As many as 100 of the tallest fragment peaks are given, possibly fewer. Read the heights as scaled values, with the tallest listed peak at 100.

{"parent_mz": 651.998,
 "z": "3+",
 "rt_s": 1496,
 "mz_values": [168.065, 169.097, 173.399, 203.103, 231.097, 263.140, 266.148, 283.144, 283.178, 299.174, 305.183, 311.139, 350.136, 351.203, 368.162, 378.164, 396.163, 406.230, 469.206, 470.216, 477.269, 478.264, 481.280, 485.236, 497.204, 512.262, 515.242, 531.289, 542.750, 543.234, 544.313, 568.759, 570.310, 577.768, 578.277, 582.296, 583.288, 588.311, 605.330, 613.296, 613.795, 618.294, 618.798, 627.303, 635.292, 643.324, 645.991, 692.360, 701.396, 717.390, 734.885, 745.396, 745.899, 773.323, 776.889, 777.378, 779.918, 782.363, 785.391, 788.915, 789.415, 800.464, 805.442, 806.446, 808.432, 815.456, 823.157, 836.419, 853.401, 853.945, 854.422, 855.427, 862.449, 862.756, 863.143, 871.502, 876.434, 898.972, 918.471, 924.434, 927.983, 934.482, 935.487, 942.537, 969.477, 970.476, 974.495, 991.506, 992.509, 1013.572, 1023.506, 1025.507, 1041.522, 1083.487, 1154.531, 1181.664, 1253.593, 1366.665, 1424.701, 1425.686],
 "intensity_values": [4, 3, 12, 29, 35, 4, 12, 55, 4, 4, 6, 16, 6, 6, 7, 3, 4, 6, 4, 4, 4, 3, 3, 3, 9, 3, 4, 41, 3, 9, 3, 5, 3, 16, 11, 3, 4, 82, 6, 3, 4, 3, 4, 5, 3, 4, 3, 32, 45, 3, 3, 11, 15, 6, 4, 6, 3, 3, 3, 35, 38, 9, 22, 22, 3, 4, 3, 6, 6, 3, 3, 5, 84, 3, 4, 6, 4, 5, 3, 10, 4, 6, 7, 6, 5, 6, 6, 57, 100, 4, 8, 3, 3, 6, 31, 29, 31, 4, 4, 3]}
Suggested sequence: TEFSGGGHPAAAAVIGPTTGR [99%]
Molecular formula: C84H132N26O28 | Cleavages seen: 11 of 20 | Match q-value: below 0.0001 | Protein: Lipoprotein LpqB (FEAC_19450, A0A0D8FST7) | Taxon: Ferrimicrobium acidiphilum | Measured neutral mass: 1952.972 Da | Peptide ends: one end was not made by the enzyme
What each peak is:
| m/z | ion |
|---|---|
| 169.097 | int(PA) |
| 203.103 | a2 |
| 231.097 | b2 |
| 266.148 | y5++ |
| 351.203 | y7++ |
| 378.164 | b3 |
| 481.280 | int(PAAAAV) |
| 531.289 | y5 |
| 568.759 | b13-H2O++ |
| 577.768 | b13++ |
| 588.311 | y6 |
| 618.294 | b14-H2O++ |
| 618.798 | b14-H2O++ isotope |
| 627.303 | b14++ |
| 645.991 | prec-H2O+++ |
| 701.396 | y7 |
| 745.396 | y17++ |
| 745.899 | y17++ isotope |
| 773.323 | b8 |
| 788.915 | y18++ |
| 789.415 | y18++ isotope |
| 800.464 | y8 |
| 862.449 | y19++ |
| 871.502 | y9 |
| 942.537 | y10 |
| 1013.572 | y11 |
| 1083.487 | b12 |
| 1154.531 | b13 |
| 1181.664 | y13 |
| 1253.593 | b14 |

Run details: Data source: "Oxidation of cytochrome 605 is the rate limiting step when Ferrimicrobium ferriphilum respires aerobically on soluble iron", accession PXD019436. Sample from Ferrimicrobium acidiphilum DSM 19497. Digest: trypsin. Peptides were fragmented with HCD and the spectra were recorded on Orbitrap Fusion.